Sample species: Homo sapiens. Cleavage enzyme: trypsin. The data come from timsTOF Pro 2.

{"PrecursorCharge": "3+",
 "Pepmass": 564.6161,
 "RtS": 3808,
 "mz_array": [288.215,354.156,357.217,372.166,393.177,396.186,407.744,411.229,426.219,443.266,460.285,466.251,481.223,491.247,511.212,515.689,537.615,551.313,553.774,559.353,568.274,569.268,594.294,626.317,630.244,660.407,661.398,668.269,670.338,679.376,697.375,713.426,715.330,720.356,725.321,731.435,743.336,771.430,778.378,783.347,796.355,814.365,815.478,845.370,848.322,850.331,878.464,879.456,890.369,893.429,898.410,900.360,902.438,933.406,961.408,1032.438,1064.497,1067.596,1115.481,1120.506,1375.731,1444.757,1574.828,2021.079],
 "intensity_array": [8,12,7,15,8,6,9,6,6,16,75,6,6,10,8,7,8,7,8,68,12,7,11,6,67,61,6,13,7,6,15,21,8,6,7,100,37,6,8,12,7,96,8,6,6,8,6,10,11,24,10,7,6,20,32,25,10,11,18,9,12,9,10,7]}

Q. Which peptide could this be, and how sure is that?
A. FSHEEIAM(ox)ATVTALR
Chance of being right: 99%

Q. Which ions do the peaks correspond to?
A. y7 (731.44), b7 (814.37), y4 (460.29), y5 (559.35), b5 (630.24), y6 (660.41), b6 (743.34), b8 (961.41), b9 (1032.44), y7-H2O (713.43), a8 (933.41), b10-H2O (1115.48), y4-NH3 (443.27), b3 (372.17), b3-H2O (354.16), b6-H2O (725.32), y7-H2O 2+ (357.22), b7-H2O (796.36), y9-H2O 2+ (466.25), y13-H2O 2+ (720.36), y8 (878.46)

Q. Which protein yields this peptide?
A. Fructose-bisphosphate aldolase A (ALDOA, P04075), residues 244 to 258.

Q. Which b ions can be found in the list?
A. b3, b5, b6, b7, b8 and b9.

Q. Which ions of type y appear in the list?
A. y4, y5, y6, y7 and y8.